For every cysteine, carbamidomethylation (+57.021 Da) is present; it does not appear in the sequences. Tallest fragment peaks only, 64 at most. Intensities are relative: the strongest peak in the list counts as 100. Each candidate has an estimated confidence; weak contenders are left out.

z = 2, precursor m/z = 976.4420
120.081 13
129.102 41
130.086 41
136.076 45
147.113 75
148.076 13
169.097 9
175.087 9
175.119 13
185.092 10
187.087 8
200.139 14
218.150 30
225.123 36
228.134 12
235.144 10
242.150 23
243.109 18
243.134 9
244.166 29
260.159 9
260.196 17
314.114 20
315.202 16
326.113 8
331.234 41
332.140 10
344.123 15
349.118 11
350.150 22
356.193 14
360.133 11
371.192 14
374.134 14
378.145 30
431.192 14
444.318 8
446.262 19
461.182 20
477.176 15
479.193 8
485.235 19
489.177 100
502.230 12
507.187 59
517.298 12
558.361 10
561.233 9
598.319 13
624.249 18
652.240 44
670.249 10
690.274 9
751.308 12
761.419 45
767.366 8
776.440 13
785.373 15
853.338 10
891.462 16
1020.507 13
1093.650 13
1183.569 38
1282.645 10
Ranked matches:
- [Formyl]-YWEYVYEDSMNLIAK	tentative
Peak annotations:
- y1, 147.113
- y2, 218.150
- y3, 331.234
- y4, 444.318
- y5, 558.361
- y7, 776.440
- y8, 891.462
- y9, 1020.507
- y10, 1183.569
- y11, 1282.645
- b2, 378.145
- b3, 507.187
- b4, 670.249
- y1-H2O, 129.102
- y1-NH3, 130.086
- y2-H2O, 200.139
- b2-H2O, 360.133
- b3-H2O, 489.177
- b4-H2O, 652.240
- b5-H2O, 751.308
- a2, 350.150
- a3, 479.193
- internal NL, 228.134
- immonium Y, 136.076

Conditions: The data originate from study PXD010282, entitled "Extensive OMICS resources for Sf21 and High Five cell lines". Organisms in this study: Spodoptera frugiperda and Trichoplusia ni. Experimental condition: strain: Sf21; material: cells; extract: tryptic peptides, high pH reversed-phase prefractionated; method: MaxQuant Andromeda peak list, HCD FTMS. Cleavage enzyme: trypsin. Charge deconvolution was applied to those fragments whose charge was readable.